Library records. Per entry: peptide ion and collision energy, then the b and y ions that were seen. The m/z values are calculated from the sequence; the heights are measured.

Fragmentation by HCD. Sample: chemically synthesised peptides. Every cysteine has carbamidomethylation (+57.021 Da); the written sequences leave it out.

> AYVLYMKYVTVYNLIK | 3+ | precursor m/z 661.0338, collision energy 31
147.11=18 y1
235.11=100 b2
260.20=9 y2
334.18=28 b3
447.26=5 b4
620.87=26 y10^2+
650.39=47 y5
686.39=19 y11^2+
749.46=20 y6
767.92=29 y12^2+
824.46=38 y13^2+
850.50=81 y7
874.00=39 y14^2+
949.57=39 y8
1032.52=17 b8
1112.64=53 y9
1240.73=21 y10

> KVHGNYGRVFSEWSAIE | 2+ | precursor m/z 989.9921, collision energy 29
148.06=9 y1
261.14=16 y2
365.23=18 b3
422.25=6 b4
687.85=19 b12^2+
699.36=7 b6
780.89=22 b13^2+
824.40=50 b14^2+
859.92=100 b15^2+
876.41=46 y15^2+
916.47=97 b16^2+
925.94=44 y16^2+
1158.62=4 b10
1374.69=10 b12

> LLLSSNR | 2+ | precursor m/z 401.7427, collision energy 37
175.12=23 y1
227.18=20 b2
289.16=4 y2
376.19=10 y3
463.23=58 y4
576.31=100 y5
689.39=19 y6

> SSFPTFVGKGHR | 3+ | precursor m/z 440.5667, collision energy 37
156.59=1 y2^2+
175.07=20 b2
175.12=52 y1
249.15=2 y4^2+
277.66=6 y5^2+
312.18=5 y2
327.20=13 y6^2+
369.20=29 y3
400.73=18 y7^2+
451.25=24 y8^2+
476.25=2 b9^2+
497.29=13 y4
499.78=29 y9^2+
554.32=100 y5
573.31=2 y10^2+
653.38=57 y6
800.45=49 y7
901.50=39 y8
998.55=6 y9

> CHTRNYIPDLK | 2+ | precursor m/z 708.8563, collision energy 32
147.11=39 y1
260.20=88 y2
298.10=12 b2
335.15=5 b5^2+
375.22=5 y3
416.68=35 b6^2+
472.28=74 y4
473.22=22 b7^2+
555.25=4 b4
579.26=22 b9^2+
585.36=4 y5
669.29=3 b5
832.35=28 b6
945.44=100 b7
1018.57=3 y8
1119.62=3 y9
1157.52=98 b9
1270.60=8 b10

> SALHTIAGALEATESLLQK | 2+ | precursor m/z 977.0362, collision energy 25
147.11=20 y1
409.22=57 b4
510.27=52 b5
623.35=72 b6
694.39=71 b7
726.87=15 b15^2+
822.45=21 b9
841.46=79 y16^2+
898.00=13 y17^2+
935.53=46 b10
1018.54=19 y9
1131.63=38 y10
1259.68=96 y12
1330.72=100 y13
1443.81=44 y14
1544.85=52 y15

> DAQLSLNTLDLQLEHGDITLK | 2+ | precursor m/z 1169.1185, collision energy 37
147.11=13 y1
187.07=51 b2
260.20=11 y2
315.13=100 b3
361.24=14 y3
428.21=22 b4
474.33=15 y4
515.25=15 b5
589.36=5 y5
628.33=4 b6
633.86=1 y11^2+
646.38=30 y6
742.37=2 b7
783.44=43 y7
798.44=2 y14^2+
843.42=3 b8
912.48=17 y8
1025.56=16 y9
1153.62=8 y10
1266.71=15 y11
1381.73=10 y12
1494.82=7 y13
1595.86=4 y14
1691.86=2 b15
1709.91=6 y15
1822.99=3 y16
1910.02=3 y17

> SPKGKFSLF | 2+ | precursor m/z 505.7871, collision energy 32
166.09=100 y1
185.09=44 b2
279.17=29 y2
313.19=15 b3
323.19=10 b6^2+
366.71=18 b7^2+
370.21=7 b4
413.74=43 y7^2+
423.25=58 b8^2+
462.27=97 y8^2+
498.30=15 b5
641.37=5 y5
645.37=25 b6
698.39=67 y6
732.40=32 b7
826.48=74 y7
845.49=36 b8

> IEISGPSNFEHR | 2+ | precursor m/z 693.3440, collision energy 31
175.12=13 y1
243.13=100 b2
312.18=17 y2
356.22=9 b3
395.19=1 y6^2+
441.22=7 y3
443.25=4 b4
443.71=18 y7^2+
472.22=26 y8^2+
500.27=1 b5
515.74=34 y9^2+
572.28=24 y10^2+
588.29=9 y4
636.80=7 y11^2+
702.33=7 y5
789.36=8 y6
886.42=44 y7
943.44=56 y8
1030.47=99 y9
1143.55=38 y10
1211.57=1 b11
1272.60=6 y11

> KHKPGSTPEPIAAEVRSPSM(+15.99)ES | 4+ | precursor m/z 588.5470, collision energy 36
106.05=47 y1
235.09=7 y2
266.16=32 b2
318.18=3 b6^2+
321.51=2 b9^3+
353.86=3 b10^3+
368.71=18 b7^2+
382.13=4 y3
394.26=9 b3
417.24=11 b8^2+
481.76=100 b9^2+
530.28=52 b10^2+
566.21=3 y5
566.98=2 b16^3+
586.82=46 b11^2+
595.99=3 b17^3+
622.34=42 b12^2+
657.35=9 b19^3+
657.86=15 b13^2+
722.38=7 b14^2+
736.41=15 b7
809.35=9 y7
908.41=5 y8
962.51=20 b9
1037.46=5 y9
1108.49=5 y10

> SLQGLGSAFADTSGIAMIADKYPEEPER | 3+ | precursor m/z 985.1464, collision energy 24
175.12=3 y1
201.12=18 b2
329.18=18 b3
386.20=34 b4
401.21=8 y3
499.29=28 b5
524.26=3 y8^2+
530.26=4 y4
556.31=8 b6
581.77=1 y9^2+
617.29=2 y10^2+
643.34=7 b7
659.30=1 y5
673.83=1 y11^2+
714.38=9 b8
739.35=2 y12^2+
756.35=14 y6
774.87=2 y13^2+
831.41=1 y14^2+
859.92=4 y15^2+
861.45=4 b9
903.44=3 y16^2+
919.42=16 y7
932.48=2 b10
953.96=9 y17^2+
1011.48=17 y18^2+
1047.00=30 y19^2+
1047.51=34 y8
1120.53=45 y20^2+
1148.56=1 b12
1156.05=25 y21^2+
1162.54=3 y9
1199.57=28 y22^2+
1228.08=100 y23^2+
1233.57=4 y10
1235.59=1 b13
1284.62=12 y24^2+
1313.13=37 y25^2+
1346.66=2 y11
1377.16=3 y26^2+
1477.70=2 y12
1548.74=2 y13

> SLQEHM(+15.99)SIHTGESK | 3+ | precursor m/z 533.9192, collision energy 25
147.11=6 y1
201.12=42 b2
234.14=69 y2
329.18=10 b3
329.66=16 y6^2+
363.19=1 y3
371.66=1 b6^2+
386.20=2 y7^2+
415.18=2 b7^2+
420.21=5 y4
429.72=3 y8^2+
458.22=10 b4
471.72=1 b8^2+
503.24=12 y9^2+
521.26=20 y5
540.25=18 b9^2+
571.77=46 y10^2+
590.77=6 b10^2+
595.28=7 b5
619.29=2 b11^2+
636.29=48 y11^2+
658.32=20 y6
683.81=89 b12^2+
700.32=100 y12^2+
727.32=11 b13^2+
742.32=2 b6
756.86=2 y13^2+
771.40=1 y7
829.35=3 b7
858.43=3 y8
942.43=5 b8
1005.47=2 y9
1079.49=1 b9
1142.53=1 y10

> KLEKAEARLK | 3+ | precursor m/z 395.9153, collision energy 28
147.11=6 y1
242.19=2 b2
244.17=12 y4^2+
285.68=2 b5^2+
344.21=9 y6^2+
371.23=7 b3
408.26=26 y7^2+
416.30=4 y3
463.77=32 b8^2+
472.78=28 y8^2+
487.34=23 y4
499.32=3 b4
520.32=9 b9^2+
529.32=100 y9^2+
616.38=28 y5
687.41=39 y6
815.51=14 y7
944.55=2 y8

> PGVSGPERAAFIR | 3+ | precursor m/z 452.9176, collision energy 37
155.08=35 b2
175.12=30 y1
254.15=3 b3
288.20=2 y2
341.18=2 b4
367.23=9 y6^2+
390.70=1 b8^2+
398.20=1 b5
426.22=1 b9^2+
431.75=1 y7^2+
435.27=4 y3
461.74=1 b10^2+
480.27=4 y8^2+
495.26=1 b6
506.31=5 y4
508.79=13 y9^2+
535.27=1 b11^2+
552.30=43 y10^2+
577.35=12 y5
601.84=20 y11^2+
624.30=1 b7
630.35=100 y12^2+
733.45=1 y6
780.40=1 b8
922.47=1 b10
959.54=1 y8
1069.54=1 b11
1103.60=1 y10